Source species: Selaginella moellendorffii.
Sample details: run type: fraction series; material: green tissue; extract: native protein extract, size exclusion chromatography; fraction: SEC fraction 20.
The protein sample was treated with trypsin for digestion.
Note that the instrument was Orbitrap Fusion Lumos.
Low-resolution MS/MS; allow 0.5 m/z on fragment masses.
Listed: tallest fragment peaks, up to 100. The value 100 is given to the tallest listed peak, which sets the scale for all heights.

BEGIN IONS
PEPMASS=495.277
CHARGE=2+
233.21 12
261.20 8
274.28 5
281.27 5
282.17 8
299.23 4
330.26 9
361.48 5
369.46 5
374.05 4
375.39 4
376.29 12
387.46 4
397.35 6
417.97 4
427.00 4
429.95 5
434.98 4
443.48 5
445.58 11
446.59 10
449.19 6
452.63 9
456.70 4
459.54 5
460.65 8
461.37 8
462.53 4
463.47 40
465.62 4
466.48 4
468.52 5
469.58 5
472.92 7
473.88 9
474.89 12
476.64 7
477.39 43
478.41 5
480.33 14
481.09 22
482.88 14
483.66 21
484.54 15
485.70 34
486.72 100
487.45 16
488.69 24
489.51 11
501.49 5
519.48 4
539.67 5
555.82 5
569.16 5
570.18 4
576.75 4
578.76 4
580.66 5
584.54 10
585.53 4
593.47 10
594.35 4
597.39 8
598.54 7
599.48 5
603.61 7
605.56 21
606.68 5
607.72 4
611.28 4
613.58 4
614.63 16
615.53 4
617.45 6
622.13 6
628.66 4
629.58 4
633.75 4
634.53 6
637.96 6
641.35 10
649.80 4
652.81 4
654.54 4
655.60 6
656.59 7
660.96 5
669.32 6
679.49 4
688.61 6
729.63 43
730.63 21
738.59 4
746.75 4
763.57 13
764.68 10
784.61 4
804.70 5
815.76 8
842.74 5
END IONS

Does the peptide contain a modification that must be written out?
Yes, it carries oxidation on M1.

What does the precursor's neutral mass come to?
The value is 988.539 Da, the product of (m/z − 1.00728) and 2.

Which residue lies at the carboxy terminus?
R (arginine).

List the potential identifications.
M(+15.99)LDINLVR (0.99)

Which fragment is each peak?
486.72 → precursor-H2O²⁺
729.63 → y6
730.63 → y6+i
614.63 → y5
233.21 → a2
376.29 → b3
261.20 → b2
815.76 → b7
501.49 → y4
842.74 → y7
274.28 → y2
615.53 → y5+i
387.46 → y3

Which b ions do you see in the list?
b2, b3 and b7.

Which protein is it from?
serine--tRNA ligase (SELMODRAFT_105474, D8S0A8), residues 1 to 8 (other genes whose proteins hold it: 1).